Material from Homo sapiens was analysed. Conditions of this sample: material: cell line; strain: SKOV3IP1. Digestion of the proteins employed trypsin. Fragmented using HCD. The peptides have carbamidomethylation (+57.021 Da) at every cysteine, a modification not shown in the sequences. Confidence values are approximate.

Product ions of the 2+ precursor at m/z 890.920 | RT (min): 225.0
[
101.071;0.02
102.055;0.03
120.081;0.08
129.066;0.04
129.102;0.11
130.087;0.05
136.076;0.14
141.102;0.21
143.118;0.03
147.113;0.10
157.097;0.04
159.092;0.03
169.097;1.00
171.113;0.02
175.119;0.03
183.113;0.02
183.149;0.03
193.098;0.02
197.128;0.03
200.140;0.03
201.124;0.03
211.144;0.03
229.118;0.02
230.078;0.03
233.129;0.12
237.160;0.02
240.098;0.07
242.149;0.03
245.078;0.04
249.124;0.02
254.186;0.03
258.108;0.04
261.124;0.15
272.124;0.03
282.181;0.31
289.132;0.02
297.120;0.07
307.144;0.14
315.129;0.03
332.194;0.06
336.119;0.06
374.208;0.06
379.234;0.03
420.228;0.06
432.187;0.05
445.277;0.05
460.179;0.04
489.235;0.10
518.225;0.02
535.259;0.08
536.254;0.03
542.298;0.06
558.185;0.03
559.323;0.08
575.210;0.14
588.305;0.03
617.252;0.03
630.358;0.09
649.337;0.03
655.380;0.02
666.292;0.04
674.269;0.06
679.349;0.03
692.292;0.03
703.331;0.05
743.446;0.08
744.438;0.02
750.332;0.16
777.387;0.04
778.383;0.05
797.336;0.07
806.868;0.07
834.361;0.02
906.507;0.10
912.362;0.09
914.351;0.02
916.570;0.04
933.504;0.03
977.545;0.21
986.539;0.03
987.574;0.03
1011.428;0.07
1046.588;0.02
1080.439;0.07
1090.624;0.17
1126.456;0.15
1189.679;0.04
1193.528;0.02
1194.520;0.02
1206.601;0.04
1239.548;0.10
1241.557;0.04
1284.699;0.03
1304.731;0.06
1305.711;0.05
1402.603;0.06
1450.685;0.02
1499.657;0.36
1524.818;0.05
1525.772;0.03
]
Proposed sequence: PALPYLDVDMMDICK (confident, 99%)
Modifications: only the fixed ones
Bonds covered: 13 of 14
Source protein: COP9 signalosome complex subunit 3 (COPS3, Q9UNS2)
Residues: 157-171
Precursor neutral mass: 1779.825 Da
Peak annotations: y1-H2O (129.102); y1-NH3 (130.087); Y immonium (136.076); a2 (141.102); y1 (147.113); b2 (169.097); internal LP-CO (183.149); internal LD-CO (201.124); internal LP (211.144); internal LD (229.118); internal PY-CO (233.129); a3 (254.186); internal PY (261.124); b3 (282.181); y2-H2O (289.132); y2 (307.144); internal LPY (374.208); b4 (379.234); y3 (420.228); internal PYLD (489.235); y4-NH3 (518.225); y4 (535.259); b5 (542.298); internal PYLDV (588.305); b6 (655.380); y5 (666.292); internal PYLDVD (703.331); y12(2+) (750.332); y6 (797.336); y13(2+) (806.868); y7 (912.362); y8 (1011.428); y9 (1126.456); y10 (1239.548); y11 (1402.603); y12 (1499.657)
Probable co-eluting peptide: EQGYDVIAYLANIGQK/2 at m/z 891.46, with b2 (258.108); b3 (315.129); y3 (332.194); y4 (445.277); y5 (559.323); y6 (630.358); b6 (692.292); y7 (743.446); y8 (906.507); y9 (977.545); y10 (1090.624)